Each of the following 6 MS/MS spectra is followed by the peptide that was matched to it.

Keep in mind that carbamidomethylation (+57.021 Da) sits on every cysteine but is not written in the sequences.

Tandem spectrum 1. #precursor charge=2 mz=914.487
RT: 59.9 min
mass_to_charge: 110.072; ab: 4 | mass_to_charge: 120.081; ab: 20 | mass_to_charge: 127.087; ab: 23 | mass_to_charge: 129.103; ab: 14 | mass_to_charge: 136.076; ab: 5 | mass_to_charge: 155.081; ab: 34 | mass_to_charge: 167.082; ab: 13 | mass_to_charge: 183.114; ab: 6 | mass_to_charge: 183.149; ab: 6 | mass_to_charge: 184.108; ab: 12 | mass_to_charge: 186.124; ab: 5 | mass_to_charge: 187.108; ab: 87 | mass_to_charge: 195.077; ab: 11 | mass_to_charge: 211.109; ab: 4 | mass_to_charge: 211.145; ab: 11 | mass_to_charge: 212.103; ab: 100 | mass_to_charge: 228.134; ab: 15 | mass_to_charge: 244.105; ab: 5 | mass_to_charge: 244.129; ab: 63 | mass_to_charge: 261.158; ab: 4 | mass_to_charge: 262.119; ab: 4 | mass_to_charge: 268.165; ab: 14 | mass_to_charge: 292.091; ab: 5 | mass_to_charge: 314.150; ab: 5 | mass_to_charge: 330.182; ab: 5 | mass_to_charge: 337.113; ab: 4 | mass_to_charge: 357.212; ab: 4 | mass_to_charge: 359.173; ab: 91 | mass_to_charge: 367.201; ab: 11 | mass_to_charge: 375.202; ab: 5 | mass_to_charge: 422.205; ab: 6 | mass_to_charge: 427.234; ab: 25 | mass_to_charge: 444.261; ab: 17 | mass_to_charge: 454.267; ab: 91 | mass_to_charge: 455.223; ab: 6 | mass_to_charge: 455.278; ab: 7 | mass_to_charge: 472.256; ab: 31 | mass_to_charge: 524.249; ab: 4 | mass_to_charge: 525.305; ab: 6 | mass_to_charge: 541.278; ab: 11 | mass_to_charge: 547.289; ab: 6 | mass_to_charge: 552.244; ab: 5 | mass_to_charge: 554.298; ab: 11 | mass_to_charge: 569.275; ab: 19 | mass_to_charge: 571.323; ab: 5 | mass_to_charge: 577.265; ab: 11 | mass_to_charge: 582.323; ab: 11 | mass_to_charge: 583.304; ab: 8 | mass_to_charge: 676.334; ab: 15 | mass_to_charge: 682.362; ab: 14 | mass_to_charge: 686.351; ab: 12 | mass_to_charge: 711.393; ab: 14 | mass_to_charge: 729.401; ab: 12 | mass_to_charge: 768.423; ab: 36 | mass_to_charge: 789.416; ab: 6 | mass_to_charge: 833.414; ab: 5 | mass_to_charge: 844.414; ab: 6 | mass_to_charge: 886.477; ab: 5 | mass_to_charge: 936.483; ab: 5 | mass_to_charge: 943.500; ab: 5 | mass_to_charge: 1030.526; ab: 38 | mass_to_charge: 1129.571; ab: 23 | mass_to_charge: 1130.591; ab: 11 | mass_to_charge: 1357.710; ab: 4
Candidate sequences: {"LNPNFLVDFGKEPLGPA": "99%"}
Modifications: none; Taxon: Homo sapiens; Residues the ladder does not order: L1-N2, P3-L6, D8-F9, P16-A17
Fragment matches:
y2 187.108
y3 244.129
y4 357.212
y5 454.267
y6 583.304
y7 711.393
y8 768.423
y10 1030.526
y11 1129.571
b2 228.134
b2-NH3 211.109
b4-NH3 422.205
b5-NH3 569.275
b6-NH3 682.362
internal GP-CO 127.087
internal GP 155.081
internal PL-CO 183.149
internal NP-CO 184.108
internal GK 186.124
internal PL 211.145
internal NP 212.103
internal FL 261.158
internal NF 262.119
internal PLG 268.165
internal PNF 359.173
internal NFL 375.202
internal PNFL 472.256
internal PNFLV 571.323
internal PNFLVD 686.351
immonium F 120.081

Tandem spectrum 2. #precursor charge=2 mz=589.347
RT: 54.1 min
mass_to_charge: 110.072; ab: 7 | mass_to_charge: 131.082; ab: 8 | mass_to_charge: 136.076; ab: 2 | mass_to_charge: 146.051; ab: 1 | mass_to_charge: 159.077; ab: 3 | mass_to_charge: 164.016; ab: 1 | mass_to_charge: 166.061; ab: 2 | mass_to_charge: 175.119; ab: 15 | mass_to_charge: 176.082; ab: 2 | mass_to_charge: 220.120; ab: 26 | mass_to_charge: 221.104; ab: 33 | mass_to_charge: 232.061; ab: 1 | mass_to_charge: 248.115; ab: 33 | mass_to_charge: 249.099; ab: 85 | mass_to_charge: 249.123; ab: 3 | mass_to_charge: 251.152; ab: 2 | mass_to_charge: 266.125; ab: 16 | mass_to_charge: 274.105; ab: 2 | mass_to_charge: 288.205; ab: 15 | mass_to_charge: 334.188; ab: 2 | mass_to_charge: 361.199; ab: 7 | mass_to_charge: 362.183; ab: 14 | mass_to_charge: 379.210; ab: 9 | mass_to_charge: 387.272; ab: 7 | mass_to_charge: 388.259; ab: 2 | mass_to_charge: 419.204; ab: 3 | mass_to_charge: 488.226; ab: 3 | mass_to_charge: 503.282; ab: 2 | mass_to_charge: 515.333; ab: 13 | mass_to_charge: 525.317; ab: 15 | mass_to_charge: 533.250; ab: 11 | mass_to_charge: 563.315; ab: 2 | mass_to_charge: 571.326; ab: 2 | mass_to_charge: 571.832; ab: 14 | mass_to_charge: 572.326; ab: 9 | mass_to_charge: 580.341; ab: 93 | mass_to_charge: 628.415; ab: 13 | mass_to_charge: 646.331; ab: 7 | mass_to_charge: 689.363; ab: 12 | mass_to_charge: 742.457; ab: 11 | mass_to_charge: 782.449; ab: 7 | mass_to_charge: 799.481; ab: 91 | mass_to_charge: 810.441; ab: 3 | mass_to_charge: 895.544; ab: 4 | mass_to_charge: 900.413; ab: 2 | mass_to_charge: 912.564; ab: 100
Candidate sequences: {"QHLGNLQVLR": "99%"}
Modifications: none; Taxon: Homo sapiens; Residues the ladder does not order: none
Fragment matches:
y1 175.119
y2 288.205
y3 387.272
y4 515.333
y5 628.415
y6 742.457
y7 799.481
y8 912.564
y9++ 525.317
b2 266.125
b3 379.210
y7-NH3 782.449
y8-NH3 895.544
b2-H2O 248.115
b2-NH3 249.099
b3-H2O 361.199
b3-NH3 362.183
b4-NH3 419.204
b5-NH3 533.250
b6-NH3 646.331
precursor-H2O++ 580.341
internal HL 251.152
immonium H 110.072

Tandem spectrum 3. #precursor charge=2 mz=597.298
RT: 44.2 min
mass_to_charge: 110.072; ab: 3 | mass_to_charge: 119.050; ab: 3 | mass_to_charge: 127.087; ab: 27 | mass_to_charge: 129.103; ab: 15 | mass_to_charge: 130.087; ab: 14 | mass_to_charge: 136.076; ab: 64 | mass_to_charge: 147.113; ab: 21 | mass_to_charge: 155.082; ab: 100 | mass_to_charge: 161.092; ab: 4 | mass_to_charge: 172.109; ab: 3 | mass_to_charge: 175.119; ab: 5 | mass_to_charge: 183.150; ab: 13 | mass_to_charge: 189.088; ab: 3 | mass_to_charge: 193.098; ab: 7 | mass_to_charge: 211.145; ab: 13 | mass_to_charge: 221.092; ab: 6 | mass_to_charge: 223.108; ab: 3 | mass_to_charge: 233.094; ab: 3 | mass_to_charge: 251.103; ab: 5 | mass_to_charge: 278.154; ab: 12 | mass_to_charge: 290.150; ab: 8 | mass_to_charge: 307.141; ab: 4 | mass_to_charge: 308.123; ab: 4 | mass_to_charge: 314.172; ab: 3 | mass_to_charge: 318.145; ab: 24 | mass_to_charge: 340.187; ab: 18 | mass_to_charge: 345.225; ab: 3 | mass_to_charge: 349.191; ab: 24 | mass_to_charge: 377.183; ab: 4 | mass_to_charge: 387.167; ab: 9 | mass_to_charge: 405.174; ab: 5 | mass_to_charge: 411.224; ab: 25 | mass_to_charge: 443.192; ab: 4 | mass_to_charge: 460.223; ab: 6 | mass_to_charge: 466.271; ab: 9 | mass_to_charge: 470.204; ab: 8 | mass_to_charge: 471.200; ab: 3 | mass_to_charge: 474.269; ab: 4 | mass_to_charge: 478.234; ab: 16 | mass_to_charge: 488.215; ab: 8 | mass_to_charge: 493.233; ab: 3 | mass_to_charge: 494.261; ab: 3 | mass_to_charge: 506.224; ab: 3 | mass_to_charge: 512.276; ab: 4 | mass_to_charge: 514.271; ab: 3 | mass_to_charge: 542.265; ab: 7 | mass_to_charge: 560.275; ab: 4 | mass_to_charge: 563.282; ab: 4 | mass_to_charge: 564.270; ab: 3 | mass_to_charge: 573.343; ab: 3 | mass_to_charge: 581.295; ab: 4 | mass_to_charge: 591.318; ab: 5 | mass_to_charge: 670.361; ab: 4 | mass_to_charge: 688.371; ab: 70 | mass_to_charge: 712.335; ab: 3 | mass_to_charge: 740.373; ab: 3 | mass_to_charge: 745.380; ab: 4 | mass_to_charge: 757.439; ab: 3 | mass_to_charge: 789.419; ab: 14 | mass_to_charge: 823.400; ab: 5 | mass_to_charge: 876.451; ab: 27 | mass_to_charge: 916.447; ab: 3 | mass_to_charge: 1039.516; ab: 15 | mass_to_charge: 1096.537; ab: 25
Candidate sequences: {"PGYSTPLEAMK": "99%"}
Modifications: none; Taxon: Homo sapiens; Residues the ladder does not order: none
Fragment matches:
y1 147.113
y2 278.154
y3 349.191
y4 478.234
y5 591.318
y6 688.371
y7 789.419
y8 876.451
y9 1039.516
y10 1096.537
b2 155.082
b3 318.145
b4 405.174
b5 506.224
b9 916.447
y1-H2O 129.103
y1-NH3 130.087
y4-H2O 460.223
y6-H2O 670.361
b4-H2O 387.167
b5-H2O 488.215
a2 127.087
a3 290.150
a4 377.183
internal ST-CO 161.092
internal PL-CO 183.150
internal ST 189.088
internal GY-CO 193.098
internal PL 211.145
internal GY 221.092
internal YS-CO 223.108
internal YS-H2O 233.094
internal YS 251.103
internal GYS 308.123
internal LEA 314.172
internal PLE 340.187
internal PLEA 411.224
internal PLEAM 542.265
immonium Y 136.076

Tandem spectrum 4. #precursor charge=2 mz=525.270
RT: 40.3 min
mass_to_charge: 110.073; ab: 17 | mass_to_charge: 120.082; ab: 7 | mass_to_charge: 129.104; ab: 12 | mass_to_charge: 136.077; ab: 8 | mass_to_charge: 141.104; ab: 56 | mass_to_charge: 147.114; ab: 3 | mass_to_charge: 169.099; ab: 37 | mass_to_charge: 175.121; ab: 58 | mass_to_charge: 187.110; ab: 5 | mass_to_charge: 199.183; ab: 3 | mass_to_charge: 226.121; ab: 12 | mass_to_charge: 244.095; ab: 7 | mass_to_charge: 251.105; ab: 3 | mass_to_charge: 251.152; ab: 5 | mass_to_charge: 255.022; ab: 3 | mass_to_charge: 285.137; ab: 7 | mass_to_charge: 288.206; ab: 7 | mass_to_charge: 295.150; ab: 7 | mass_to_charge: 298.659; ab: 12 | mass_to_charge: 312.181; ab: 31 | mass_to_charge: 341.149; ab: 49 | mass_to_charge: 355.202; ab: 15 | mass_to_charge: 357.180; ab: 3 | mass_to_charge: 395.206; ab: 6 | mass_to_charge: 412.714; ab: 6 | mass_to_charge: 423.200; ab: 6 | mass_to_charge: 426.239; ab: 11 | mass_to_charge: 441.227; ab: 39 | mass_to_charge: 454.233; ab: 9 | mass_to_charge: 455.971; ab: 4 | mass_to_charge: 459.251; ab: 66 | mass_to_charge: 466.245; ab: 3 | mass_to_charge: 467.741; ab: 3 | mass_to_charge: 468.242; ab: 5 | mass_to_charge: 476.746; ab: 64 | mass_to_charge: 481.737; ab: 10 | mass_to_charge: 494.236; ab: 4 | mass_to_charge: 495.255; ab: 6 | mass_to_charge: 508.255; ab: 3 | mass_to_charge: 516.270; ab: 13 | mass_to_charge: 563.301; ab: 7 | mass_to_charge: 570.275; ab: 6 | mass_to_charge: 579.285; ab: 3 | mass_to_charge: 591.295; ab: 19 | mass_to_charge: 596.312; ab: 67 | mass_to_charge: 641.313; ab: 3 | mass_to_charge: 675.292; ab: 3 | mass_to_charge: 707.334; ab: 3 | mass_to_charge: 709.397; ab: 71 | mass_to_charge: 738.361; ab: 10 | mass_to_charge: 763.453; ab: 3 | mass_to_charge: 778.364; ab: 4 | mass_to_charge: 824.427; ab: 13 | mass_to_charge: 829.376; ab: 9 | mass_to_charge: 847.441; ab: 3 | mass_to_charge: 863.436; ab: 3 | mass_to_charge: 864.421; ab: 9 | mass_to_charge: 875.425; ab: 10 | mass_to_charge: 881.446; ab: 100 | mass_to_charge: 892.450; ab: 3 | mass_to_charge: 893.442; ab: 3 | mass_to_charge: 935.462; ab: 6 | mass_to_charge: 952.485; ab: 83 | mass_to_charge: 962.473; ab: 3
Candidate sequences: {"PAGDLHFHR": "99%"}
Modifications: none; Taxon: Homo sapiens; Residues the ladder does not order: none
Fragment matches:
y1 175.121
y2 312.181
y3 459.251
y4 596.312
y4++ 298.659
y5 709.397
y5++ 355.202
y6 824.427
y6++ 412.714
y7 881.446
y7++ 441.227
y8 952.485
y8++ 476.746
b2 169.099
b3 226.121
b4 341.149
b5 454.233
b6 591.295
b7 738.361
b8 875.425
y4-NH3 579.285
y7-H2O 863.436
y7-NH3 864.421
y8-NH3 935.462
y8-H2O++ 467.741
a2 141.104
a5 426.239
a6 563.301
precursor-H2O++ 516.270
internal AGD 244.095
internal LH 251.152
internal HF 285.137
internal AGDL 357.180
internal GDLH 423.200
immonium H 110.073
immonium F 120.082

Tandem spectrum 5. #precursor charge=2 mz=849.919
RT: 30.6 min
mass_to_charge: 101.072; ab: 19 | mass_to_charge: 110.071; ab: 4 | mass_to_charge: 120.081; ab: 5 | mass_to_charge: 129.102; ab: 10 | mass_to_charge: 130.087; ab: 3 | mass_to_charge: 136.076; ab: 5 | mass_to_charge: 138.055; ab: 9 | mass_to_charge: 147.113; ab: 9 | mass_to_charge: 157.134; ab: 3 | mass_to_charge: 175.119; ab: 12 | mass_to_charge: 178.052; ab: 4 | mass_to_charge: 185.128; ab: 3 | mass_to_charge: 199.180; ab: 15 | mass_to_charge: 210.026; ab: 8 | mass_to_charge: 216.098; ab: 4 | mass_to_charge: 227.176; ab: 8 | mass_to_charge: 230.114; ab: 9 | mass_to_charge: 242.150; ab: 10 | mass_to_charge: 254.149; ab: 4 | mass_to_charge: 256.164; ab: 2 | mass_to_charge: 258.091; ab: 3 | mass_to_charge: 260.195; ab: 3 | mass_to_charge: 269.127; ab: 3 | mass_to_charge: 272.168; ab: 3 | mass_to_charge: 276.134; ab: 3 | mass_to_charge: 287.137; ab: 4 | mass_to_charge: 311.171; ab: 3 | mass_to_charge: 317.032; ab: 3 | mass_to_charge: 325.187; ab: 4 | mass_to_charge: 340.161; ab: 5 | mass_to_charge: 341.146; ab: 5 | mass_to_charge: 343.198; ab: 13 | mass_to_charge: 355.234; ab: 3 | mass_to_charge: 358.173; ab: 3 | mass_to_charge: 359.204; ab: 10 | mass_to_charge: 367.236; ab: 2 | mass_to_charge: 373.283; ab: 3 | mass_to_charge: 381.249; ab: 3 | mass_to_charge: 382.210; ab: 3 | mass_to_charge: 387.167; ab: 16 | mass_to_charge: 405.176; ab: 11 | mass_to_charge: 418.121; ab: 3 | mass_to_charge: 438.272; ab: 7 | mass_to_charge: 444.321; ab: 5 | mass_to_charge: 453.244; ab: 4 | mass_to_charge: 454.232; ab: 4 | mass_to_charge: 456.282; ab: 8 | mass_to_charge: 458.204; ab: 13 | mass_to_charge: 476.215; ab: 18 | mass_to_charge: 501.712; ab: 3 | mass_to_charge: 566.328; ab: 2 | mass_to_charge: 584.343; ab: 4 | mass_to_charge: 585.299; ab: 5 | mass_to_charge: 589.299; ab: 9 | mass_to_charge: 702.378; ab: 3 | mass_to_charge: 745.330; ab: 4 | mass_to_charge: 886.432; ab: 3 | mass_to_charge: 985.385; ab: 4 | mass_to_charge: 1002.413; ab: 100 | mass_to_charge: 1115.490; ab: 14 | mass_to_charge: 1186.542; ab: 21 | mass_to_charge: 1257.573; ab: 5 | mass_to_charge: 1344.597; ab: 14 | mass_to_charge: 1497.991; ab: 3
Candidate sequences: {"ILQSAALPCCPESPR": "99%"}
Modifications: only the fixed ones; Taxon: Homo sapiens; Residues the ladder does not order: P8-C9, P11-E12
Fragment matches:
y1 175.119
y2 272.168
y3 359.204
y5 585.299
y6 745.330
y8 1002.413
y8++ 501.712
y9 1115.490
y10 1186.542
y11 1257.573
y12 1344.597
b2 227.176
b3 355.234
b6 584.343
y8-NH3 985.385
b6-H2O 566.328
a2 199.180
internal AL-CO 157.134
internal AL 185.128
internal QS 216.098
internal SAA 230.114
internal LQ 242.150
internal AAL 256.164
internal PC 258.091
internal QSA-H2O 269.127
internal QSA 287.137
internal SAAL 343.198
internal QSAA 358.173
internal PCC 418.121
immonium Q 101.072

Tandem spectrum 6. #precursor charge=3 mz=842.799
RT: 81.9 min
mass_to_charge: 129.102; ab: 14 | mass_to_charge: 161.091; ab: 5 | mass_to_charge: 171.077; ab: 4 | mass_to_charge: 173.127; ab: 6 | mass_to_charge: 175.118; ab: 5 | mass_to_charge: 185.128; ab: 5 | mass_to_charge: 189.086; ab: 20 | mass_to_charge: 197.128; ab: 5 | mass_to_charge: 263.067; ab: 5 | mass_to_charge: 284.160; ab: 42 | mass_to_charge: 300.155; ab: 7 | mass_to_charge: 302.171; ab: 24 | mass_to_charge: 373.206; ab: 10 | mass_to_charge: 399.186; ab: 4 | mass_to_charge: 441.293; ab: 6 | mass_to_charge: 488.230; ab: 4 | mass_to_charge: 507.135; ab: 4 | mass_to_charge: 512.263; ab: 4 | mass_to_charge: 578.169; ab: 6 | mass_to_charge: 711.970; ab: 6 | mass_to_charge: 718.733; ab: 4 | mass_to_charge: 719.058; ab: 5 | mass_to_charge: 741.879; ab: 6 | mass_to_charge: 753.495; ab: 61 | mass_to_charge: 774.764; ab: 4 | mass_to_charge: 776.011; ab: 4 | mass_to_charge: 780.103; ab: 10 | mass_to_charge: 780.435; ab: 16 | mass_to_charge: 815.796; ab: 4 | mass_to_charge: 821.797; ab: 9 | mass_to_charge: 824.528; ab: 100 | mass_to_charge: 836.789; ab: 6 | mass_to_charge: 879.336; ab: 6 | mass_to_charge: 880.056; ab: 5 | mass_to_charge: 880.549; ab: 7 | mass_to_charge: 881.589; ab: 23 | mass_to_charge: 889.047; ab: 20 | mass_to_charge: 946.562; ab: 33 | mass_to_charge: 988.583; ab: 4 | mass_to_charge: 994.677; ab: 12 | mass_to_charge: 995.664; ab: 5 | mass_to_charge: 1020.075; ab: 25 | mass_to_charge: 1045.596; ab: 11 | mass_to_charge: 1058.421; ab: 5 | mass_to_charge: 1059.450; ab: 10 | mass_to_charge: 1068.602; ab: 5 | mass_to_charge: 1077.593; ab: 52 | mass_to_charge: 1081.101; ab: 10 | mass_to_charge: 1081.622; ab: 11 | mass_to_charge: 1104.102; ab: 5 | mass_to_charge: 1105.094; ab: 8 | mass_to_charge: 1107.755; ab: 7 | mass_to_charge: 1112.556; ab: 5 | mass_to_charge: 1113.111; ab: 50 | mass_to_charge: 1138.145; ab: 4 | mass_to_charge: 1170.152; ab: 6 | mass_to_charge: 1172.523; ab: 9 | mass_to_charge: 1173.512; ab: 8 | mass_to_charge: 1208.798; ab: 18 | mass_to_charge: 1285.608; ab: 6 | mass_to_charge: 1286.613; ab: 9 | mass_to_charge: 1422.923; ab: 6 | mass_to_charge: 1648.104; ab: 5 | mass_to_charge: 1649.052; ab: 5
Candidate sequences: {"TSLADM[Oxidation]DEPQTLTLLKPVLGVLR": "99%"}
Modifications: oxidation on M6; Taxon: Homo sapiens; Residues the ladder does not order: T1-S2, P9-Q10, T11-L12, P17-L22
Fragment matches:
y1 175.118
y7 753.495
y8 881.589
y8++ 441.293
y9 994.677
y10 1107.755
y11 1208.798
y13 1422.923
y13++ 711.970
y15++ 824.528
y16++ 889.047
y17++ 946.562
y18++ 1020.075
y19++ 1077.593
y20++ 1113.111
y21+++ 780.103
b2 189.086
b3 302.171
b4 373.206
b5 488.230
b8 879.336
y19-CH4SO++ 1045.596
y20-H2O++ 1104.102
b2-H2O 171.077
b3-H2O 284.160
a2 161.091
precursor-H2O+++ 836.789
internal LA 185.128
internal PV 197.128
internal DM[Oxidation] 263.067
internal LAD 300.155
internal DM[Oxidation]DE 507.135
y21+++ isotope 780.435

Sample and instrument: Material from Homo sapiens was analysed. Ion dissociation was performed by HCD.